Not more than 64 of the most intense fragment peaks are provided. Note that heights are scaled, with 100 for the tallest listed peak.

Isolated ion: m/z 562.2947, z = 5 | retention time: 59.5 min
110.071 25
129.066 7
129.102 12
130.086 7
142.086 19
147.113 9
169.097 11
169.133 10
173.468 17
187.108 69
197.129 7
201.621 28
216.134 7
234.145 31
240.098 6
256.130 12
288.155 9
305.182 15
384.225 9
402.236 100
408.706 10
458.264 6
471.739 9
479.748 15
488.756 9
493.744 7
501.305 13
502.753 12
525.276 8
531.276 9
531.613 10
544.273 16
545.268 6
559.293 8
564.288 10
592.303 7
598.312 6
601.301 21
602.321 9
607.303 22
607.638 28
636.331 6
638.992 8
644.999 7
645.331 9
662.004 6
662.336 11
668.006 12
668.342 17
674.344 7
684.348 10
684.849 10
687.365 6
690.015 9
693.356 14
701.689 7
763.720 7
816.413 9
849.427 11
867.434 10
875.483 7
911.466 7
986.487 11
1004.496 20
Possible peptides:
  EQDQRPLHPVANPHAEISTK(+58.01)VPASK, more likely than not
Precursor neutral mass: 2806.437 Da
Identified fragments:
y1 147.113
y2 234.145
y3 305.182
y4 402.236
y4^2+ 201.621
y5 501.305
y8 875.483
b7 867.434
b8 1004.496
b8^2+ 502.753
b11^2+ 636.331
b12^2+ 693.356
b15^3+ 564.288
b16^3+ 607.303
b17^3+ 644.999
y1-H2O 129.102
y1-NH3 130.086
y2-H2O 216.134
y3-NH3 288.155
y4-H2O 384.225
b2-H2O 240.098
b7-H2O 849.427
b8-H2O 986.487
b8-H2O^2+ 493.744
b10-NH3^2+ 592.303
b12-H2O^2+ 684.348
b12-NH3^2+ 684.849
int(PA) 169.097
int(PV-CO) 169.133
int(PV) 197.129
int(PAS) 256.130
imm. H 110.071
b16^3+ isotope 607.638
b17^3+ isotope 645.331

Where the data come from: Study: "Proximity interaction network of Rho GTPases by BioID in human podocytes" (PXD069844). The material is from Homo sapiens. Cleavage enzyme: trypsin. MS instrument: Orbitrap Fusion.